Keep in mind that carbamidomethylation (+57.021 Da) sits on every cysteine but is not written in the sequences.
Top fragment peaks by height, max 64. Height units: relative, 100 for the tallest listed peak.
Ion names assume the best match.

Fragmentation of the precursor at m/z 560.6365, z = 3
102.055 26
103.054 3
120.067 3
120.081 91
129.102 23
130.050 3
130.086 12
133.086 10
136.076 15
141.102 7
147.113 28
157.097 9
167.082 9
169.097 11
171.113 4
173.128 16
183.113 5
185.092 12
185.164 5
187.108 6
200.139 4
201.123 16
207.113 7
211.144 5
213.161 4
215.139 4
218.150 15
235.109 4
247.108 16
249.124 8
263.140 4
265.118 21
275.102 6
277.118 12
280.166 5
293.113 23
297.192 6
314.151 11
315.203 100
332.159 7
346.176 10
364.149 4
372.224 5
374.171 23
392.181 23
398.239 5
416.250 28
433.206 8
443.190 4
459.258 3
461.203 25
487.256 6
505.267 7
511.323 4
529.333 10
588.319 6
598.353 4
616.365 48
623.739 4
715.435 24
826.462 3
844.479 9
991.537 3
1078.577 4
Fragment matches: 315.203 is y3, 120.081 is Imm-F, 616.365 is y6, 147.113 is y1, 416.250 is y4, 102.055 is a1, 461.203 is int(PSFE), 715.435 is y7, 392.181 is b3, 293.113 is b2, 374.171 is b3-H2O, 129.102 is y1-H2O, 265.118 is a2, 201.123 is y2-NH3, 218.150 is y2, 136.076 is Imm-Y, 277.118 is int(FE), 185.092 is int(PS), 130.086 is y1-NH3, 314.151 is int(PSF-H2O), 169.097 is int(PA), 529.333 is y5, 167.082 is int(PS-H2O), 844.479 is y8, 157.097 is int(PS-CO), 249.124 is int(FE-CO), 207.113 is int(SF-CO), 141.102 is int(PA-CO), 332.159 is int(PSF), 505.267 is b4, 187.108 is int(VS), 487.256 is b4-H2O, 275.102 is b2-H2O, 588.319 is y11++, 297.192 is y3-H2O, 185.164 is int(VL-CO), 398.239 is y4-H2O, 211.144 is int(LP), 200.139 is y2-H2O, 263.140 is int(YV), 364.149 is int(SFE), 213.161 is int(VL), 1078.577 is y10, 235.109 is int(SF), 598.353 is y6-H2O, 215.139 is int(LT), 511.323 is y5-H2O, 991.537 is y9, 826.462 is y8-H2O
Suggested sequence: EYVLPSFEVSLTPAK
Posterior probability: 99%
Other possibilities: none
Formula: C79H122N16O24 | Calculated monoisotopic mass: 1678.8818 Da | Intensity explained: 88% | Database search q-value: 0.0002 | Precursor neutral mass: 1678.888 Da | Residues whose order the peaks leave open: E1-Y2

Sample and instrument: The sample originates from Salmo salar. Digestion: trypsin. Acquisition details: instrument Q Exactive, fragmentation HCD.